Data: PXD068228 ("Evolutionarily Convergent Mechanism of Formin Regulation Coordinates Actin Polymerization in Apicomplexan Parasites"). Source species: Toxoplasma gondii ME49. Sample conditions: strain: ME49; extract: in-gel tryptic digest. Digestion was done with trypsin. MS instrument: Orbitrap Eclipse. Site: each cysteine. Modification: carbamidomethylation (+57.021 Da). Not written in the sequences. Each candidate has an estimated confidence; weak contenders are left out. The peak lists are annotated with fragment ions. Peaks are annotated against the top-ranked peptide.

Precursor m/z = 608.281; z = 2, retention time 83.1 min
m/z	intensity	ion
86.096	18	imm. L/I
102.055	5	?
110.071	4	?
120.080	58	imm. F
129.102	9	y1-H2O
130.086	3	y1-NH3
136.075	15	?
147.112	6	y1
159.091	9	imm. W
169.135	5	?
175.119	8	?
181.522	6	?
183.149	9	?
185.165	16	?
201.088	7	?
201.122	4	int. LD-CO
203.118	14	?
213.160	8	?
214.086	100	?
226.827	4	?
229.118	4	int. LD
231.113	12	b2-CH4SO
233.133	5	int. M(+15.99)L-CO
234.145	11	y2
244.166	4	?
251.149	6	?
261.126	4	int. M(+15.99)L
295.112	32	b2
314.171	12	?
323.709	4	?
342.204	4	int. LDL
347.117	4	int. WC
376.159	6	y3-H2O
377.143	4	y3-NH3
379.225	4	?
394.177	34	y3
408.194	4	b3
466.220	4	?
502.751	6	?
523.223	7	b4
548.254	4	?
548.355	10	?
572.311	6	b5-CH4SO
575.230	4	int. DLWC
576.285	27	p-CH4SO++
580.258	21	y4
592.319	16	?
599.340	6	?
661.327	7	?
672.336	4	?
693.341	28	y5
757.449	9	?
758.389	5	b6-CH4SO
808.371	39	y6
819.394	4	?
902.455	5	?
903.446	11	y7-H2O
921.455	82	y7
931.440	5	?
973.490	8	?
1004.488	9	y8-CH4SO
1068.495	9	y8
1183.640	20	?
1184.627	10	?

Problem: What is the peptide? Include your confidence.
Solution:
#1 FM(+15.99)LDLWCSK	0.99

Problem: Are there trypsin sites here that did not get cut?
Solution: Zero missed sites.

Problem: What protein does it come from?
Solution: Rhoptry neck protein RON5 (RON5, S8ERS3), residues 1347 to 1355.